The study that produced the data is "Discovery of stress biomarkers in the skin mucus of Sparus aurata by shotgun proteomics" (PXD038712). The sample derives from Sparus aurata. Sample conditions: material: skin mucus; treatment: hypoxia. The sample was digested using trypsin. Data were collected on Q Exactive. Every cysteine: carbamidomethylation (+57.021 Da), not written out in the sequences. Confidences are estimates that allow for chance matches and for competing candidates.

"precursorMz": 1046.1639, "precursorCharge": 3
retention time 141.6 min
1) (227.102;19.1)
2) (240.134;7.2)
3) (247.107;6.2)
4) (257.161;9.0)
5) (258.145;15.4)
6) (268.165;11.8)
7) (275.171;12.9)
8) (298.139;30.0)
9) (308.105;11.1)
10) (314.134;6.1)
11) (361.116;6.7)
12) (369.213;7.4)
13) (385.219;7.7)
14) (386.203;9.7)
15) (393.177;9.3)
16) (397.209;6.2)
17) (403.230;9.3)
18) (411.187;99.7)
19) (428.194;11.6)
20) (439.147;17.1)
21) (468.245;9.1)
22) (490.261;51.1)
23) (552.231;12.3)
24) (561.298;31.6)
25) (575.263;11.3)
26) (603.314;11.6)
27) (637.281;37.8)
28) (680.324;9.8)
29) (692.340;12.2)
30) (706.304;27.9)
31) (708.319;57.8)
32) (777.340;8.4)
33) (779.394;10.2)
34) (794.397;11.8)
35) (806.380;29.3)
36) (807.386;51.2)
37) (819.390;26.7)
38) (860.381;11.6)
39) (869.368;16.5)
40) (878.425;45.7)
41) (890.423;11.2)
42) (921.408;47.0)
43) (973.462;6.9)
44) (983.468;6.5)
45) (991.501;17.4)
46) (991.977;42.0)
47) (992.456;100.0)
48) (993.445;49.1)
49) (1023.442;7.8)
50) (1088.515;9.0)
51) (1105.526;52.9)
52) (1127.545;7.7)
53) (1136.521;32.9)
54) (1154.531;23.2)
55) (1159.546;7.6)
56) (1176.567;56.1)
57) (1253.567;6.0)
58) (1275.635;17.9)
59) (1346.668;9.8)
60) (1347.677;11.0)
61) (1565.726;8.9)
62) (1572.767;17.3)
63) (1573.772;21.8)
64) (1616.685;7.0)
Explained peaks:
- y2 +QK, 275.171
- y3 +Q, 403.230
- y4 +S, 490.261
- y5 +A, 561.298
- y6 +M, 692.340
- y7 +N, 806.380
- y8 +D, 921.408
- y10 +IA, 1105.526
- y11 +A, 1176.567
- y12 +V, 1275.635
- y13 +A, 1346.668
- y15 +PE, 1572.767
- y19²⁺, 991.977
- b6, 603.314
- b10, 1154.531
- y2-H2O, 257.161
- y2-NH3, 258.145
- y3-H2O, 385.219
- y3-NH3, 386.203
- y11-NH3, 1159.546
- y19-NH3²⁺, 983.468
- b2-H2O, 247.107
- b9-H2O, 1023.442
- b10-H2O, 1136.521
- int(PE), 227.102
- int(APA), 240.134
- int(PAV), 268.165
- int(PEA), 298.139
- int(CF), 308.105
- int(PTD), 314.134
- int(DNM), 361.116
- int(PEAV), 397.209
- int(PPTD), 411.187
- int(PAVC), 428.194
- int(CFM), 439.147
- int(PEAVA), 468.245
- int(CFMI), 552.231
- int(PAVCF), 575.263
- int(PPTDPE), 637.281
- int(PAVCFM), 706.304
- y13 M+1, 1347.677
- y15 M+1, 1573.772
Top candidate: YTAPAVCFMIPPTDPEAVAIADNMASQQK (secure)
Molecular formula: C137H214N34O44S3
Calculated monoisotopic mass: 3135.4715 Da
Precursor error: -0.5 ppm
Matched intensity: 64%
Backbone bonds with an ion: 14 of 28
Protein match: Periplakin (PPL, A0A671V0I1)
Species: Sparus aurata